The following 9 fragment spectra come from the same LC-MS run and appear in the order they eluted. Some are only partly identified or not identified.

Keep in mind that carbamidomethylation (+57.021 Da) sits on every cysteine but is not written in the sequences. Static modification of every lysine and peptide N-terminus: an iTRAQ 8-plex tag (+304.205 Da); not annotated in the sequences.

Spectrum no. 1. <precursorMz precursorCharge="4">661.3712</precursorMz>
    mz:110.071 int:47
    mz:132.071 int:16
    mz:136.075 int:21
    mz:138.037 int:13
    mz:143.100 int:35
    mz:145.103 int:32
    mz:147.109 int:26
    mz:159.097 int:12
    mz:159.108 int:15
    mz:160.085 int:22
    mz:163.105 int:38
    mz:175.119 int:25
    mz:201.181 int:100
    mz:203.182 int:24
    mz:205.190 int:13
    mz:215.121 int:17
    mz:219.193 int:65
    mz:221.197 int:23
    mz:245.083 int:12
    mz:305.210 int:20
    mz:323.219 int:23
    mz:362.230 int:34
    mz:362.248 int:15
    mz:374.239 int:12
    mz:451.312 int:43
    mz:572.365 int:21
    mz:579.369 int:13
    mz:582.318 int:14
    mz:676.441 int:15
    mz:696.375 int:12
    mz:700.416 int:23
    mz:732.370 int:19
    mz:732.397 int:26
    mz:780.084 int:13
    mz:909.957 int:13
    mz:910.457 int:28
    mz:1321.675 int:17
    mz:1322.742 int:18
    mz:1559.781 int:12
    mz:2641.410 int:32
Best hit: SKPSLGNRPSYDWNTVGR
How sure: low
Other contenders: nothing close
Annotated peaks:
    mz:110.071 int:47 unknown
    mz:132.071 int:16 unknown
    mz:136.075 int:21 imm Y
    mz:138.037 int:13 unknown
    mz:143.100 int:35 unknown
    mz:145.103 int:32 unknown
    mz:147.109 int:26 unknown
    mz:159.097 int:12 unknown
    mz:159.108 int:15 unknown
    mz:160.085 int:22 unknown
    mz:163.105 int:38 unknown
    mz:175.119 int:25 y1
    mz:201.181 int:100 unknown
    mz:203.182 int:24 unknown
    mz:205.190 int:13 unknown
    mz:215.121 int:17 unknown
    mz:219.193 int:65 unknown
    mz:221.197 int:23 unknown
    mz:245.083 int:12 unknown
    mz:305.210 int:20 cleaved tag
    mz:323.219 int:23 unknown
    mz:362.230 int:34 unknown
    mz:362.248 int:15 unknown
    mz:374.239 int:12 unknown
    mz:451.312 int:43 unknown
    mz:572.365 int:21 unknown
    mz:579.369 int:13 unknown
    mz:582.318 int:14 unknown
    mz:676.441 int:15 unknown
    mz:696.375 int:12 unknown
    mz:700.416 int:23 unknown
    mz:732.370 int:19 y6
    mz:732.397 int:26 unknown
    mz:780.084 int:13 unknown
    mz:909.957 int:13 y16 2+
    mz:910.457 int:28 y16 2+ iso1
    mz:1321.675 int:17 unknown
    mz:1322.742 int:18 unknown
    mz:1559.781 int:12 unknown
    mz:2641.410 int:32 unknown

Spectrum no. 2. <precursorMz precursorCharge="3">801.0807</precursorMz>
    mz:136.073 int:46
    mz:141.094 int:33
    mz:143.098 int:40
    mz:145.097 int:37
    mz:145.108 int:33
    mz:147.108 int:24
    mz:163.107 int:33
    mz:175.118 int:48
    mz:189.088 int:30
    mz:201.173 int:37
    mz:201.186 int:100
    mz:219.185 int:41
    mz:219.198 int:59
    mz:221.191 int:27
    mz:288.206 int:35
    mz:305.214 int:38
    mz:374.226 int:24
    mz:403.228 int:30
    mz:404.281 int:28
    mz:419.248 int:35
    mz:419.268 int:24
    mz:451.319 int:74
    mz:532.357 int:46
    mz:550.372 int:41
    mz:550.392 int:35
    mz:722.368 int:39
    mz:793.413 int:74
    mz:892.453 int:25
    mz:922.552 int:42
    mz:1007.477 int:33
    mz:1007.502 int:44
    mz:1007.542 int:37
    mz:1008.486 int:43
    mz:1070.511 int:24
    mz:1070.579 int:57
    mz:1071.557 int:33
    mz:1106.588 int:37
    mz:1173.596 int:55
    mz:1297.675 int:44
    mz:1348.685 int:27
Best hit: SNTDAVDVQNMGSEVVK
How sure: high
Other contenders: nothing close
Calculated monoisotopic mass: 2400.2416 Da; Stretches of unproven order: S1-D4, Q9-N10, G12-V15
Annotated peaks:
    mz:136.073 int:46 unknown
    mz:141.094 int:33 unknown
    mz:143.098 int:40 unknown
    mz:145.097 int:37 unknown
    mz:145.108 int:33 unknown
    mz:147.108 int:24 unknown
    mz:163.107 int:33 unknown
    mz:175.118 int:48 unknown
    mz:189.088 int:30 unknown
    mz:201.173 int:37 unknown
    mz:201.186 int:100 unknown
    mz:219.185 int:41 unknown
    mz:219.198 int:59 unknown
    mz:221.191 int:27 unknown
    mz:288.206 int:35 unknown
    mz:305.214 int:38 cleaved tag
    mz:374.226 int:24 unknown
    mz:403.228 int:30 unknown
    mz:404.281 int:28 unknown
    mz:419.248 int:35 unknown
    mz:419.268 int:24 unknown
    mz:451.319 int:74 y1
    mz:532.357 int:46 unknown
    mz:550.372 int:41 unknown
    mz:550.392 int:35 y2
    mz:722.368 int:39 b4
    mz:793.413 int:74 b5
    mz:892.453 int:25 b6
    mz:922.552 int:42 y6
    mz:1007.477 int:33 unknown
    mz:1007.502 int:44 b7
    mz:1007.542 int:37 unknown
    mz:1008.486 int:43 unknown
    mz:1070.511 int:24 unknown
    mz:1070.579 int:57 unknown
    mz:1071.557 int:33 unknown
    mz:1106.588 int:37 b8
    mz:1173.596 int:55 unknown
    mz:1297.675 int:44 unknown
    mz:1348.685 int:27 b10

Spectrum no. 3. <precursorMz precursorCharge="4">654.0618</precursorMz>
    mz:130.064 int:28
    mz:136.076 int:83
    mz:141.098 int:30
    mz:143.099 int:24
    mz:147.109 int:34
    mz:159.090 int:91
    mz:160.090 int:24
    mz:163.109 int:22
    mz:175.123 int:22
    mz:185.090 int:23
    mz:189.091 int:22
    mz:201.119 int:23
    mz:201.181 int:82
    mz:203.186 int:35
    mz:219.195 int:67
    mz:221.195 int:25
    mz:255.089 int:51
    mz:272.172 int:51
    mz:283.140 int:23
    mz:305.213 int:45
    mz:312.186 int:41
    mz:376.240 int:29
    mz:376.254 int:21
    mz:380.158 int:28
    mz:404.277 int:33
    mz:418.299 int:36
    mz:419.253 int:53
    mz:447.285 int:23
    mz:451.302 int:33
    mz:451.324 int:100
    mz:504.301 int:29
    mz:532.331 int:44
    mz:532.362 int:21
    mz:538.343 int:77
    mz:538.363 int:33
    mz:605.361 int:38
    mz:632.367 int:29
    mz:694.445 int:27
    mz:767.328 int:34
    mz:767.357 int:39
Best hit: AAGQTWEDPSLAEWPENDHR
How sure: fairly high
Other contenders: nothing close
Calculated monoisotopic mass: 2612.2198 Da; Species: Arachis hypogaea; Stretches of unproven order: T5-W14, P15-R20
Annotated peaks:
    mz:130.064 int:28 unknown
    mz:136.076 int:83 unknown
    mz:141.098 int:30 unknown
    mz:143.099 int:24 unknown
    mz:147.109 int:34 unknown
    mz:159.090 int:91 imm W
    mz:160.090 int:24 unknown
    mz:163.109 int:22 unknown
    mz:175.123 int:22 unknown
    mz:185.090 int:23 unknown
    mz:189.091 int:22 unknown
    mz:201.119 int:23 unknown
    mz:201.181 int:82 unknown
    mz:203.186 int:35 unknown
    mz:219.195 int:67 unknown
    mz:221.195 int:25 unknown
    mz:255.089 int:51 unknown
    mz:272.172 int:51 unknown
    mz:283.140 int:23 unknown
    mz:305.213 int:45 cleaved tag
    mz:312.186 int:41 unknown
    mz:376.240 int:29 unknown
    mz:376.254 int:21 b1
    mz:380.158 int:28 unknown
    mz:404.277 int:33 unknown
    mz:418.299 int:36 unknown
    mz:419.253 int:53 unknown
    mz:447.285 int:23 b2
    mz:451.302 int:33 unknown
    mz:451.324 int:100 unknown
    mz:504.301 int:29 b3
    mz:532.331 int:44 unknown
    mz:532.362 int:21 unknown
    mz:538.343 int:77 unknown
    mz:538.363 int:33 unknown
    mz:605.361 int:38 unknown
    mz:632.367 int:29 b4
    mz:694.445 int:27 unknown
    mz:767.328 int:34 unknown
    mz:767.357 int:39 y6

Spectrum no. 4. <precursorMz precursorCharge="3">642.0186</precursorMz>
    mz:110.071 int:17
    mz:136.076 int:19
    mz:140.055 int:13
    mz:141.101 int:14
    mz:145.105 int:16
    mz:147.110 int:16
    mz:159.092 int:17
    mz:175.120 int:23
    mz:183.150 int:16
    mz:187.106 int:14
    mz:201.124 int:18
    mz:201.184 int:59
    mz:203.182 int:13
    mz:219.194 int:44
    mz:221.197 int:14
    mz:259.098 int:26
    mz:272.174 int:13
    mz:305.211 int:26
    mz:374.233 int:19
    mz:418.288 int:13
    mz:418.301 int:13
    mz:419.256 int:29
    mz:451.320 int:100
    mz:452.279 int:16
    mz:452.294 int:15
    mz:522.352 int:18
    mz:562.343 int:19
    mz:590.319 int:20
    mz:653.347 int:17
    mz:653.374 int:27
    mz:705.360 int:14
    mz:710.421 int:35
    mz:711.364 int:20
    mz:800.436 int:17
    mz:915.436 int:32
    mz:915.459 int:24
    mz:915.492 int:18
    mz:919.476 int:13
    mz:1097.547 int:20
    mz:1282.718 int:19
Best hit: FSGGFDISVMQK
How sure: high
Other contenders: nothing close
Calculated monoisotopic mass: 1923.0385 Da; Stretches of unproven order: S2-G4, I7-V9, M10-Q11
Annotated peaks:
    mz:110.071 int:17 unknown
    mz:136.076 int:19 unknown
    mz:140.055 int:13 unknown
    mz:141.101 int:14 unknown
    mz:145.105 int:16 unknown
    mz:147.110 int:16 unknown
    mz:159.092 int:17 unknown
    mz:175.120 int:23 unknown
    mz:183.150 int:16 unknown
    mz:187.106 int:14 unknown
    mz:201.124 int:18 unknown
    mz:201.184 int:59 unknown
    mz:203.182 int:13 unknown
    mz:219.194 int:44 unknown
    mz:221.197 int:14 unknown
    mz:259.098 int:26 unknown
    mz:272.174 int:13 unknown
    mz:305.211 int:26 unknown
    mz:374.233 int:19 unknown
    mz:418.288 int:13 unknown
    mz:418.301 int:13 unknown
    mz:419.256 int:29 unknown
    mz:451.320 int:100 y1
    mz:452.279 int:16 b1
    mz:452.294 int:15 unknown
    mz:522.352 int:18 unknown
    mz:562.343 int:19 y2-NH3
    mz:590.319 int:20 unknown
    mz:653.347 int:17 b4
    mz:653.374 int:27 unknown
    mz:705.360 int:14 unknown
    mz:710.421 int:35 y3
    mz:711.364 int:20 unknown
    mz:800.436 int:17 b5
    mz:915.436 int:32 unknown
    mz:915.459 int:24 b6
    mz:915.492 int:18 unknown
    mz:919.476 int:13 unknown
    mz:1097.547 int:20 b8-H2O
    mz:1282.718 int:19 unknown

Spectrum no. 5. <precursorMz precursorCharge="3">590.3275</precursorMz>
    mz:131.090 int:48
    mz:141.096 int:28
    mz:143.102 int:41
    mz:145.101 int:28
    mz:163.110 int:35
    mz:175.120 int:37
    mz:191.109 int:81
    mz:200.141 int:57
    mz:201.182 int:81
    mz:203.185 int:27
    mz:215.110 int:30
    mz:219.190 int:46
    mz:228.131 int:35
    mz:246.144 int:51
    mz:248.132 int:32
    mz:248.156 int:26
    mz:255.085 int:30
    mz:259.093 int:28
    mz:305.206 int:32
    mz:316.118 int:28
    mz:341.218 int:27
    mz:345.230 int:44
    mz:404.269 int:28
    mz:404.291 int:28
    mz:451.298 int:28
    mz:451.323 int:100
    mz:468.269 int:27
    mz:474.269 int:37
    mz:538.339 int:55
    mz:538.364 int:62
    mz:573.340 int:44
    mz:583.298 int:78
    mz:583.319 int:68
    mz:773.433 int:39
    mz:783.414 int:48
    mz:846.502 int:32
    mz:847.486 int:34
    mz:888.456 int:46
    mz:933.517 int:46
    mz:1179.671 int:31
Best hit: DALEPRHTALWR
How sure: fairly high
Other contenders: nothing close
Calculated monoisotopic mass: 1767.9687 Da; Species: Arachis hypogaea; Stretches of unproven order: D1-L3, E4-R6, H7-W11
Annotated peaks:
    mz:131.090 int:48 unknown
    mz:141.096 int:28 unknown
    mz:143.102 int:41 unknown
    mz:145.101 int:28 unknown
    mz:163.110 int:35 unknown
    mz:175.120 int:37 y1
    mz:191.109 int:81 unknown
    mz:200.141 int:57 unknown
    mz:201.182 int:81 unknown
    mz:203.185 int:27 unknown
    mz:215.110 int:30 unknown
    mz:219.190 int:46 unknown
    mz:228.131 int:35 unknown
    mz:246.144 int:51 unknown
    mz:248.132 int:32 unknown
    mz:248.156 int:26 unknown
    mz:255.085 int:30 unknown
    mz:259.093 int:28 unknown
    mz:305.206 int:32 unknown
    mz:316.118 int:28 unknown
    mz:341.218 int:27 unknown
    mz:345.230 int:44 unknown
    mz:404.269 int:28 unknown
    mz:404.291 int:28 unknown
    mz:451.298 int:28 unknown
    mz:451.323 int:100 unknown
    mz:468.269 int:27 unknown
    mz:474.269 int:37 unknown
    mz:538.339 int:55 unknown
    mz:538.364 int:62 unknown
    mz:573.340 int:44 unknown
    mz:583.298 int:78 unknown
    mz:583.319 int:68 y9 2+
    mz:773.433 int:39 unknown
    mz:783.414 int:48 y6
    mz:846.502 int:32 unknown
    mz:847.486 int:34 unknown
    mz:888.456 int:46 unknown
    mz:933.517 int:46 unknown
    mz:1179.671 int:31 unknown

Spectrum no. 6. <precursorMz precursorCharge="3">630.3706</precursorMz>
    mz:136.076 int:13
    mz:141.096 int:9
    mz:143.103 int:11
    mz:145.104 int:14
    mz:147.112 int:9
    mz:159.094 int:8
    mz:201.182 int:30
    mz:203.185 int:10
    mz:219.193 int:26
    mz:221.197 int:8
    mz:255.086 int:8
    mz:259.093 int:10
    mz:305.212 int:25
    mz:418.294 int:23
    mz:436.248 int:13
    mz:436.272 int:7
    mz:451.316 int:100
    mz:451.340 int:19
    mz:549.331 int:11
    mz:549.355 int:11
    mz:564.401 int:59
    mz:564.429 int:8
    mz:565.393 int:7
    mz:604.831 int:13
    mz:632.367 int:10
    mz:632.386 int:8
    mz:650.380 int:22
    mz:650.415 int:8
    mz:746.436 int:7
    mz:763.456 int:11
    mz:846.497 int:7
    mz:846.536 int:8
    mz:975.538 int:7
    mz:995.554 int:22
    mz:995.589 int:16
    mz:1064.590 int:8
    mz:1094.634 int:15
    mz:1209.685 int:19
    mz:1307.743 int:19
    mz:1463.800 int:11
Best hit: MLTITEANFIK
How sure: high
Other contenders: nothing close
Calculated monoisotopic mass: 1888.0953 Da; Stretches of unproven order: T5-A7, N8-F9
Annotated peaks:
    mz:136.076 int:13 unknown
    mz:141.096 int:9 unknown
    mz:143.103 int:11 unknown
    mz:145.104 int:14 unknown
    mz:147.112 int:9 unknown
    mz:159.094 int:8 unknown
    mz:201.182 int:30 unknown
    mz:203.185 int:10 unknown
    mz:219.193 int:26 unknown
    mz:221.197 int:8 unknown
    mz:255.086 int:8 unknown
    mz:259.093 int:10 unknown
    mz:305.212 int:25 cleaved tag
    mz:418.294 int:23 unknown
    mz:436.248 int:13 b1
    mz:436.272 int:7 unknown
    mz:451.316 int:100 y1
    mz:451.340 int:19 unknown
    mz:549.331 int:11 b2
    mz:549.355 int:11 unknown
    mz:564.401 int:59 y2
    mz:564.429 int:8 unknown
    mz:565.393 int:7 unknown
    mz:604.831 int:13 unknown
    mz:632.367 int:10 b3-H2O
    mz:632.386 int:8 unknown
    mz:650.380 int:22 b3
    mz:650.415 int:8 unknown
    mz:746.436 int:7 unknown
    mz:763.456 int:11 b4
    mz:846.497 int:7 b5-H2O
    mz:846.536 int:8 unknown
    mz:975.538 int:7 b6-H2O
    mz:995.554 int:22 unknown
    mz:995.589 int:16 unknown
    mz:1064.590 int:8 b7
    mz:1094.634 int:15 unknown
    mz:1209.685 int:19 unknown
    mz:1307.743 int:19 unknown
    mz:1463.800 int:11 unknown

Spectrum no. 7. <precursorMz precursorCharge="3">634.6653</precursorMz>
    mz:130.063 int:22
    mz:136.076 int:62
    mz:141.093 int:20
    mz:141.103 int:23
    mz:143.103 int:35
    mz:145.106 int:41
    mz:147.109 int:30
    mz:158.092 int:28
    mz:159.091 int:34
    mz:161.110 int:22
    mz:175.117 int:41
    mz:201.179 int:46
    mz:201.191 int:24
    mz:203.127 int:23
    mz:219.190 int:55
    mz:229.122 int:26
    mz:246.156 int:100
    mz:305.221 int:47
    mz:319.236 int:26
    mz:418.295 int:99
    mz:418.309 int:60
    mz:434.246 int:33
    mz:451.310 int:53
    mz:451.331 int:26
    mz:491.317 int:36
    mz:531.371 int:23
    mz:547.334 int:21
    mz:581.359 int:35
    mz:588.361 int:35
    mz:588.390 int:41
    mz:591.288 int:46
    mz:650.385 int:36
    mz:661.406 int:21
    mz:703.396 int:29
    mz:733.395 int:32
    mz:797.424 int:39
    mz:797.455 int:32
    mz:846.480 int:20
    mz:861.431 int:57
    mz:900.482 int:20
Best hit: IYSEMIGNVMVDAR
How sure: high
Other contenders: nothing close
Calculated monoisotopic mass: 1900.9694 Da; Species: Arachis hypogaea; Stretches of unproven order: S3-E4, M5-I6, G7-V9, M10-D12
Annotated peaks:
    mz:130.063 int:22 unknown
    mz:136.076 int:62 imm Y
    mz:141.093 int:20 unknown
    mz:141.103 int:23 unknown
    mz:143.103 int:35 unknown
    mz:145.106 int:41 unknown
    mz:147.109 int:30 unknown
    mz:158.092 int:28 y1-NH3
    mz:159.091 int:34 unknown
    mz:161.110 int:22 unknown
    mz:175.117 int:41 y1
    mz:201.179 int:46 unknown
    mz:201.191 int:24 unknown
    mz:203.127 int:23 unknown
    mz:219.190 int:55 unknown
    mz:229.122 int:26 unknown
    mz:246.156 int:100 y2
    mz:305.221 int:47 unknown
    mz:319.236 int:26 unknown
    mz:418.295 int:99 b1
    mz:418.309 int:60 unknown
    mz:434.246 int:33 unknown
    mz:451.310 int:53 unknown
    mz:451.331 int:26 unknown
    mz:491.317 int:36 unknown
    mz:531.371 int:23 unknown
    mz:547.334 int:21 unknown
    mz:581.359 int:35 b2
    mz:588.361 int:35 unknown
    mz:588.390 int:41 unknown
    mz:591.288 int:46 y5
    mz:650.385 int:36 b3-H2O
    mz:661.406 int:21 unknown
    mz:703.396 int:29 unknown
    mz:733.395 int:32 unknown
    mz:797.424 int:39 b4
    mz:797.455 int:32 unknown
    mz:846.480 int:20 unknown
    mz:861.431 int:57 y8
    mz:900.482 int:20 unknown

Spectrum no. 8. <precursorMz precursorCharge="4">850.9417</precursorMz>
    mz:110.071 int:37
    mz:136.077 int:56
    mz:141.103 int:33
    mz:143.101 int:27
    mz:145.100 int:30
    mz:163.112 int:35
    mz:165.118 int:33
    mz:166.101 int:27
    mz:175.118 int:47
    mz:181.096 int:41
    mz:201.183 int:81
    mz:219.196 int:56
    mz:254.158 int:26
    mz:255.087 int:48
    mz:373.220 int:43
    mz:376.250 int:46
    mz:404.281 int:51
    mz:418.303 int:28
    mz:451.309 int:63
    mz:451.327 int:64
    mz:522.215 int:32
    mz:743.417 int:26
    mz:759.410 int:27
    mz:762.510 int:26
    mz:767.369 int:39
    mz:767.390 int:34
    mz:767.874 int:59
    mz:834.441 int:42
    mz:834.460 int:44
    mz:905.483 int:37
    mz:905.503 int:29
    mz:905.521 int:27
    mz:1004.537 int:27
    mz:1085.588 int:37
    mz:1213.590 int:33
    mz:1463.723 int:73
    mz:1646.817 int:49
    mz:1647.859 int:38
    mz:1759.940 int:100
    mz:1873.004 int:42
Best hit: VSLDDAPTLAFPSISTSDFQFNYEK
How sure: fairly high
Other contenders: nothing close
Calculated monoisotopic mass: 3399.7336 Da; Species: Arachis hypogaea; Stretches of unproven order: S2-D5, P7-Q20, F21-N22, Y23-E24
Annotated peaks:
    mz:110.071 int:37 unknown
    mz:136.077 int:56 imm Y
    mz:141.103 int:33 unknown
    mz:143.101 int:27 unknown
    mz:145.100 int:30 unknown
    mz:163.112 int:35 unknown
    mz:165.118 int:33 unknown
    mz:166.101 int:27 unknown
    mz:175.118 int:47 unknown
    mz:181.096 int:41 unknown
    mz:201.183 int:81 unknown
    mz:219.196 int:56 unknown
    mz:254.158 int:26 unknown
    mz:255.087 int:48 unknown
    mz:373.220 int:43 unknown
    mz:376.250 int:46 unknown
    mz:404.281 int:51 b1
    mz:418.303 int:28 unknown
    mz:451.309 int:63 unknown
    mz:451.327 int:64 y1
    mz:522.215 int:32 unknown
    mz:743.417 int:26 y3
    mz:759.410 int:27 unknown
    mz:762.510 int:26 unknown
    mz:767.369 int:39 unknown
    mz:767.390 int:34 unknown
    mz:767.874 int:59 unknown
    mz:834.441 int:42 unknown
    mz:834.460 int:44 b5
    mz:905.483 int:37 b6
    mz:905.503 int:29 unknown
    mz:905.521 int:27 unknown
    mz:1004.537 int:27 y5
    mz:1085.588 int:37 b8-H2O
    mz:1213.590 int:33 unknown
    mz:1463.723 int:73 y9-H2O
    mz:1646.817 int:49 unknown
    mz:1647.859 int:38 unknown
    mz:1759.940 int:100 unknown
    mz:1873.004 int:42 unknown

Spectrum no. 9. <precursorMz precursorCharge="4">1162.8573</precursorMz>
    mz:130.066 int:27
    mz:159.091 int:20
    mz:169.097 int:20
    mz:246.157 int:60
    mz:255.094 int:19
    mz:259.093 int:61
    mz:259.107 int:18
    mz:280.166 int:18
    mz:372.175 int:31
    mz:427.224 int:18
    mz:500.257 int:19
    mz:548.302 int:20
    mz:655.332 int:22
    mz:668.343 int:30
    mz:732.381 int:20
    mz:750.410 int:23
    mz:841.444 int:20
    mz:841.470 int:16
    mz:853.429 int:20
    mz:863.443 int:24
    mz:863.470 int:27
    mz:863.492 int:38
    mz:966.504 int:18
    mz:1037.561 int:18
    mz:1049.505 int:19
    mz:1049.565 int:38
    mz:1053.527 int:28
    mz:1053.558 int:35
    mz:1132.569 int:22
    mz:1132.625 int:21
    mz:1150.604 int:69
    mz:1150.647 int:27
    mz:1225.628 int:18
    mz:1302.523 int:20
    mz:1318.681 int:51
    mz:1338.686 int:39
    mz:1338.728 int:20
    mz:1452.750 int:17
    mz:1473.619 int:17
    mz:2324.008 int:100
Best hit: QDTTLWTPAPLSEVEPAAESLFHIAVDISATPDLVESHTR
How sure: fairly high
Other contenders: nothing close
Calculated monoisotopic mass: 4647.3651 Da; Stretches of unproven order: Q1-D2, T3-L5, P8-A9, P10-E13, V14-E15, P16-S29, A30-T31, P32-D33, L34-E36, S37-R40
Annotated peaks:
    mz:130.066 int:27 unknown
    mz:159.091 int:20 imm W
    mz:169.097 int:20 unknown
    mz:246.157 int:60 unknown
    mz:255.094 int:19 unknown
    mz:259.093 int:61 unknown
    mz:259.107 int:18 unknown
    mz:280.166 int:18 unknown
    mz:372.175 int:31 unknown
    mz:427.224 int:18 unknown
    mz:500.257 int:19 y4
    mz:548.302 int:20 b2
    mz:655.332 int:22 int PLSEVE
    mz:668.343 int:30 unknown
    mz:732.381 int:20 b4-H2O
    mz:750.410 int:23 unknown
    mz:841.444 int:20 y7
    mz:841.470 int:16 unknown
    mz:853.429 int:20 unknown
    mz:863.443 int:24 unknown
    mz:863.470 int:27 b5
    mz:863.492 int:38 unknown
    mz:966.504 int:18 unknown
    mz:1037.561 int:18 unknown
    mz:1049.505 int:19 unknown
    mz:1049.565 int:38 b6
    mz:1053.527 int:28 y9
    mz:1053.558 int:35 unknown
    mz:1132.569 int:22 unknown
    mz:1132.625 int:21 unknown
    mz:1150.604 int:69 b7
    mz:1150.647 int:27 unknown
    mz:1225.628 int:18 y11
    mz:1302.523 int:20 unknown
    mz:1318.681 int:51 b9
    mz:1338.686 int:39 y25 2+
    mz:1338.728 int:20 unknown
    mz:1452.750 int:17 y27 2+
    mz:1473.619 int:17 unknown
    mz:2324.008 int:100 unknown

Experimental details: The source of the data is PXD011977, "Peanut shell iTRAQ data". Material from Arachis hypogaea was analysed. Conditions of this sample: run type: fraction series; material: shell; extract: high-pH reversed-phase peptide fraction; itraq channels: mixed treatment conditions. enzyme=trypsin. Acquired on TripleTOF 5600.